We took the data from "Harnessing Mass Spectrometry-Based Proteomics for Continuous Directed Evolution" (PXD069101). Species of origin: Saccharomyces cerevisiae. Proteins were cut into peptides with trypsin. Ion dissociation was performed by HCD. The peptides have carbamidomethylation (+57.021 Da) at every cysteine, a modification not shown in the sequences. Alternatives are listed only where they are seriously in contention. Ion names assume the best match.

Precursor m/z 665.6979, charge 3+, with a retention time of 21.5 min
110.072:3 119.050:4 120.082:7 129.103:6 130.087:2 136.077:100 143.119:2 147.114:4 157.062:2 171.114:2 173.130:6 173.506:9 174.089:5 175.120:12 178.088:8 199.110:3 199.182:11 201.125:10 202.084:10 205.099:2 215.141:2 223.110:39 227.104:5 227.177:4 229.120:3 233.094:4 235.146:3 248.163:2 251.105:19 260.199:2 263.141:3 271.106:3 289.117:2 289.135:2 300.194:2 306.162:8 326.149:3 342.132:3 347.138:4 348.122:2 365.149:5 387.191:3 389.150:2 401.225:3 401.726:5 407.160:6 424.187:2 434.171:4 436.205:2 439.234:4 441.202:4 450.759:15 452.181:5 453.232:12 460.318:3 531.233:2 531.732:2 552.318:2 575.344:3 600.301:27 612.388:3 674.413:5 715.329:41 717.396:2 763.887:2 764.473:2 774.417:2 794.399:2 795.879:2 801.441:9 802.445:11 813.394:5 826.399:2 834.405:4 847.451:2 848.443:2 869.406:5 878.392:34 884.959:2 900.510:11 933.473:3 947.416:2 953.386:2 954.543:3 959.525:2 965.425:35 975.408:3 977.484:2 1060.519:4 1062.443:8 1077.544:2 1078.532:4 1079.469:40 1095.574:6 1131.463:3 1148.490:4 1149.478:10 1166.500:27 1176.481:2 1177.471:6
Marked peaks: {"y(1) +K": 147.114, "y(2) +I": 260.199, "y(4) +SI": 460.318, "y(5) +D": 575.344, "y(6) +V": 674.413, "y(8) +PE": 900.510, "y(8)^2+": 450.759, "y(16)^2+": 884.959, "b(2) +LI": 227.177, "b(5) +TSH": 552.318, "b(7) +LV": 764.473, "b(10) +DTD": 1095.574, "y(1)-18": 129.103, "y(1)-17": 130.087, "a(2)": 199.182, "immonium H": 110.072}
Candidates:
- LITSHLVDTDPEVDSIIK [90%]
PTMs: none | Theoretical neutral mass: 1994.0572 Da | Share of listed intensity explained: 11% | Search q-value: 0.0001 | Species: Saccharomyces cerevisiae | Neutral mass: 1994.072 Da